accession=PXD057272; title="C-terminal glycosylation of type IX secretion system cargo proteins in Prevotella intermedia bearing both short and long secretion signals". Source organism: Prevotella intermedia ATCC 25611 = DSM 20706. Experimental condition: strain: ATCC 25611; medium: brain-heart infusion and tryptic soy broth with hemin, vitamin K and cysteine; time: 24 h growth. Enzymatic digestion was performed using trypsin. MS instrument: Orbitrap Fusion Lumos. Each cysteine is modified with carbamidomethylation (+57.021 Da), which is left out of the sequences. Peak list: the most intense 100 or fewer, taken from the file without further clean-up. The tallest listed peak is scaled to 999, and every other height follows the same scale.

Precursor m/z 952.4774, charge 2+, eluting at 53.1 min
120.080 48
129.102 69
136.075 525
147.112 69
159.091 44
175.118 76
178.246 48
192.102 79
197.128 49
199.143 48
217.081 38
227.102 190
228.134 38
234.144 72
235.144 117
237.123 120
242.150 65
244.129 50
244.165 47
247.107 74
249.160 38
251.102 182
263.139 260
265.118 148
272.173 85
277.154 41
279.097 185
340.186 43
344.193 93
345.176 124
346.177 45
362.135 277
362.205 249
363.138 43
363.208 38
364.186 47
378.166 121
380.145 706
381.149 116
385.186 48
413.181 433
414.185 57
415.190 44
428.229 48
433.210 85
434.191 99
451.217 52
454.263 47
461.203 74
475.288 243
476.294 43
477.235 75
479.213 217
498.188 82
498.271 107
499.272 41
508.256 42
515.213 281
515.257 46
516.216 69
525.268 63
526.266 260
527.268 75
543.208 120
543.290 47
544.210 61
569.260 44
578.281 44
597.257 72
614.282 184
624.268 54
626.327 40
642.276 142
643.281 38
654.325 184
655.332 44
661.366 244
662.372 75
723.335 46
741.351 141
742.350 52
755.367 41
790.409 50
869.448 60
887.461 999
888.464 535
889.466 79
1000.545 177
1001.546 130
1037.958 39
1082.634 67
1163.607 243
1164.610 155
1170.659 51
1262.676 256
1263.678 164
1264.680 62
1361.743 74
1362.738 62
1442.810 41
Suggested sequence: YTDYVVYIPEWIQSK
How sure: 99%
Other possibilities: none close
Elemental formula: C92H130N18O26 | Calculated monoisotopic mass: 1902.9404 Da | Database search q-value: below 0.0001
Annotated peaks:
mz,ion
129.10,y1-18
136.08,imm(Y)
147.11,y1
159.09,imm(W)
199.14,int. VV
217.08,int. TD
227.10,int. PE
234.14,y2
235.14,int. YV-28
237.12,a2
242.15,int. IQ
247.11,b2-18
249.16,int. YI-28
251.10,int. DY-28
263.14,int. YV
265.12,b2
277.15,int. YI
279.10,int. DY
340.19,int. IPE
344.19,y3-18
345.18,y3-17
346.18,y3-17 13C
362.14,b3-18
362.21,y3
363.14,b3-18 13C
363.21,y3 13C
378.17,int. DYV
380.15,b3
381.15,b3 13C
413.18,int. PEW
414.19,int. PEW 13C
428.23,int. WIQ
475.29,y4
476.29,y4 13C
477.24,int. DYVV
479.21,int. TDYV
515.21,a4
515.26,int. WIQS
516.22,a4 13C
525.27,int. YVVY
526.27,int. IPEW
527.27,int. IPEW 13C
543.21,b4
544.21,b4 13C
614.28,a5
624.27,b5-18
642.28,b5
643.28,b5 13C
654.33,int. PEWIQ
655.33,int. PEWIQ 13C
661.37,y5
662.37,y5 13C
723.34,b6-18
741.35,b6
742.35,b6 13C
790.41,y6
869.45,y7-18
887.46,y7
888.46,y7 13C
889.47,y7 13C2
1000.55,y8
1001.55,y8 13C
1163.61,y9
1164.61,y9 13C
1262.68,y10
1263.68,y10 13C
1264.68,y10 13C2
1361.74,y11
1362.74,y11 13C